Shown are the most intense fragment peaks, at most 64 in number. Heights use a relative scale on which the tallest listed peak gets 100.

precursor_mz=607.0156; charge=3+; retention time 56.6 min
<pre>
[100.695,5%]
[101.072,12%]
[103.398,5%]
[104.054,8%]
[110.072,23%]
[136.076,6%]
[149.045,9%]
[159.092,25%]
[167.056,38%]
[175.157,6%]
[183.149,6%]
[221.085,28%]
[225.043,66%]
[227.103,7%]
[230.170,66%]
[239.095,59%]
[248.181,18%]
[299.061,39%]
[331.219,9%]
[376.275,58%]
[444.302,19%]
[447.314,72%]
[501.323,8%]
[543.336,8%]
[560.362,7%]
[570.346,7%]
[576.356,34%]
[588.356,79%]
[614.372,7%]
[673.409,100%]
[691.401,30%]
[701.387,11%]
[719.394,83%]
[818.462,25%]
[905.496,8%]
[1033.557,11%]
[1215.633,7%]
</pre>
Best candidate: (tmt)-TLGSMVSQLPEAK(tmt)
How sure: confident
Elemental formula: C74[13C]8H141N17[15N]2O24S | Monoisotopic mass: 1818.0327 Da | Bond coverage: 12 of 12 | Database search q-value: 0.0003 | Neutral mass: 1818.025 Da
Fragment matches: 376.28 -> y1; 447.31 -> y2; 576.36 -> y3; 673.41 -> y4; 331.22 -> b1; 444.30 -> b2; 501.32 -> b3; 588.36 -> b4; 719.39 -> b5; 818.46 -> b6; 905.50 -> b7; 1033.56 -> b8; 570.35 -> b4-H2O; 701.39 -> b5-H2O; 560.36 -> a4; 691.40 -> a5; 227.10 -> PE internal; 101.07 -> imm Q; 104.05 -> imm M; 230.17 -> whole tag

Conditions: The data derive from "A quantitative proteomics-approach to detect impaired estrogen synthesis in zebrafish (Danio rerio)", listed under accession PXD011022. The specimen is from Danio rerio. Conditions of this sample: material: liver; time: 21 days exposure. Enzyme: trypsin. Measured on Q Exactive.